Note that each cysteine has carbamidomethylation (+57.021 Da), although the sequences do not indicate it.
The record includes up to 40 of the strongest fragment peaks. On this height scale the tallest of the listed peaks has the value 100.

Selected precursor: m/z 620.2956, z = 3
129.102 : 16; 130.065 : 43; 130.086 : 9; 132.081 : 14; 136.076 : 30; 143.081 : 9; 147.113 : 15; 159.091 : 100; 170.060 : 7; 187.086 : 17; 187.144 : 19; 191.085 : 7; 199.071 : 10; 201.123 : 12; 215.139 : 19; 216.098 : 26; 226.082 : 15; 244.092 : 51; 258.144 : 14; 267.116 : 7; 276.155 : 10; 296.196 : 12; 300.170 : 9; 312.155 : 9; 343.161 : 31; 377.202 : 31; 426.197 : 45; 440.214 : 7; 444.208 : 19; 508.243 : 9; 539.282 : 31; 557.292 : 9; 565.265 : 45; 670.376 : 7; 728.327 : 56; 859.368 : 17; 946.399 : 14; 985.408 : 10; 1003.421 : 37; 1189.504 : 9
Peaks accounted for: 147.113 y1, 276.155 y2, 377.202 y3, 508.243 y4, 565.265 y5, 728.327 y6, 859.368 y7, 946.399 y8, 1003.421 y9, 1189.504 y10, 244.092 b2, 343.161 b3, 444.208 b4, 557.292 b5, 670.376 b6, 129.102 y1-H2O, 130.086 y1-NH3, 258.144 y2-H2O, 985.408 y9-H2O, 226.082 b2-H2O, 426.197 b4-H2O, 539.282 b5-H2O, 216.098 a2, 187.144 internal-TI-CO, 201.123 internal-VT, 215.139 internal-TI, 300.170 internal-LW, 136.076 immonium Y, 159.091 immonium W
Proposed peptide: NEVTILWGSMYGMTEK (very high, 99%)
Calculated monoisotopic mass: 1857.8641 Da | Precursor mass error: +0.5 ppm | Protein match: Beta-lactamase domain protein (Cthe_1485, A3DFI5) | Protein's organism: Acetivibrio thermocellus | Neutral mass: 1857.865 Da

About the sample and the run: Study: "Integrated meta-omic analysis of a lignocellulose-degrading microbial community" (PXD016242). Cells separated from substrate by centrifugation, bead-beating lysis, SDS-PAGE with each lane cut into 16 slices, in-gel trypsin digestion, C18 desalting; nanoLC-MS/MS on Q Exactive, 90 min gradient, data-dependent top-10, label-free quantification. Recorded for this sample: organism: SEM1b microbial consortium (Ruminiclostridium thermocellum, Coprothermobacter proteolyticus, Methanothermobacter thermautotrophicus and others); material: cells from culture; medium: spruce cellulose medium; time: 13 h. Proteins were proteolysed with trypsin. For these measurements the instrument was Q Exactive and fragmentation was done by HCD.